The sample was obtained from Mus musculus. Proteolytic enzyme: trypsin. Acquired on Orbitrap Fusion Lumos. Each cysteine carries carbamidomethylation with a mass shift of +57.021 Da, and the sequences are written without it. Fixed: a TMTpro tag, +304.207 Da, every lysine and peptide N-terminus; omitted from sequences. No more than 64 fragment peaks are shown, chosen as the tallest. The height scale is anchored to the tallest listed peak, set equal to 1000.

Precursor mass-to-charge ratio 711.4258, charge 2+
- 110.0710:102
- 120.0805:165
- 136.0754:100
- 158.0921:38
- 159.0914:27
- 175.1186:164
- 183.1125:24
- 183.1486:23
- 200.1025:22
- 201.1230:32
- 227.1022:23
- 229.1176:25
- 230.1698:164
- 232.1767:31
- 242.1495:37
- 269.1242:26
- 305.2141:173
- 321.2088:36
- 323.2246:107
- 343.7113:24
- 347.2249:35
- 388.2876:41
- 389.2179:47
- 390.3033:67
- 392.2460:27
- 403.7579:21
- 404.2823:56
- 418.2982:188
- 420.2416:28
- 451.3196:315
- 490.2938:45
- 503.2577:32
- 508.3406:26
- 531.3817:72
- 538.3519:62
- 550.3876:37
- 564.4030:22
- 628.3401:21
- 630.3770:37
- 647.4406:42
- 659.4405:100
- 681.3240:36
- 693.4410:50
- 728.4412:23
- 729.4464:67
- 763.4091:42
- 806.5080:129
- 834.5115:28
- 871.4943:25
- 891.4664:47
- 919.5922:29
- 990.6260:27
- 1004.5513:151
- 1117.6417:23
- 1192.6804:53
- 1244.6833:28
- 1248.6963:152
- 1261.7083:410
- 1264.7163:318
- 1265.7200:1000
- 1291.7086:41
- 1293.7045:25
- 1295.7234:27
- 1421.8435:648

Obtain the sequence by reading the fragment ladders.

With m/z 711.4258 and charge 2+, the precursor has a neutral mass of 1420.837 Da.

y ladder, read from the C-terminal end, beginning with water plus a proton (19.018):
y1 175.1186: +156.1008 = R
y(n) 503.2577: +328.1391 = residues not identified by this step
y(n) 763.4091: +260.1514 = a gap (could be F + L/I, in either order)
y(n) 891.4664: +128.0573 = Q
y(n) 1004.5513: +113.0849 = L/I
Intact peptide (MH+) less the final y ion: 417.29 = L/I with the terminal +304.21

In the b series, reading runs from the N-terminus and begins at a proton (1.007):
b1 418.2982: +417.2909 = L/I with the terminal +304.21
b2 531.3817: +113.0835 = L/I
b3 659.4405: +128.0588 = Q
b4 806.5080: +147.0675 = F
b5 919.5922: +113.0842 = L/I
b6 990.6260: +71.0338 = A
What is left from the last b ion to MH+ less water: 413.21 = residues not identified by this step

Joining the ladders at b 990.6260 and y 175.1186: 257.11 = a gap (could be A + W, or E + Q, in either order)

Sequence with mass gaps: LLQFLA[257.11 Da]R. L is written for L/I.

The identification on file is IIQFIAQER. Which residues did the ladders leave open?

257.11 Da is QE, whose residues add up to 257.101.
Its calculated mass is 1420.836 Da, and the precursor gives 1420.837.

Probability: 99%
Assignments:
ion	m/z
F immonium	120.08
y1-NH3	158.09
y1	175.12
cleaved tag	305.21
internal IQF	389.22
a1	390.30
b1	418.30
y4	503.26
b2	531.38
b3	659.44
y6	763.41
b4	806.51
y7	891.47
b5	919.59
b6	990.63
y8	1004.55
p	1421.84